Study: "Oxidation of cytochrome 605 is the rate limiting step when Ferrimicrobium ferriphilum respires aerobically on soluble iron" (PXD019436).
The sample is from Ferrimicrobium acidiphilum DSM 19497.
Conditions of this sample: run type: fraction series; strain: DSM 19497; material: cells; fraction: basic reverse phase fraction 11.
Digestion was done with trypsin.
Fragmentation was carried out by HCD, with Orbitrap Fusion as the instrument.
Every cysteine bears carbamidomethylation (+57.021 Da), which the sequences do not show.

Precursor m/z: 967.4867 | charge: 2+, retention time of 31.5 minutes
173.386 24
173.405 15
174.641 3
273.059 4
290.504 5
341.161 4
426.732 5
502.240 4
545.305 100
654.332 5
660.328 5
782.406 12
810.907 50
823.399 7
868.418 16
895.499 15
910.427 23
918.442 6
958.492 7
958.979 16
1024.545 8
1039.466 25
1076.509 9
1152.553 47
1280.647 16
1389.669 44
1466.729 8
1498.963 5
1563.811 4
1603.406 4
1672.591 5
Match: VVDGPWKLQ(+0.98)SYDPTTAR
Conf.: very strong
Monoisotopic mass: 1932.9581 Da; Error: +0.4 ppm; Matched intensity: 79%; Backbone bonds with an ion: 10 of 16; Protein's organism: Ferrimicrobium acidiphilum; Measured neutral mass: 1932.959 Da
Marked peaks:
y5 545.305
y6 660.328
y7 823.399
y8 910.427
y9 1039.466
y10 1152.553
y11 1280.647
y12 1466.729
y14(2+) 810.907
y15(2+) 868.418
b6 654.332
b8 895.499
b9 1024.545
b12 1389.669
p-H2O(2+) 958.492
p-NH3(2+) 958.979
int(GPW) 341.161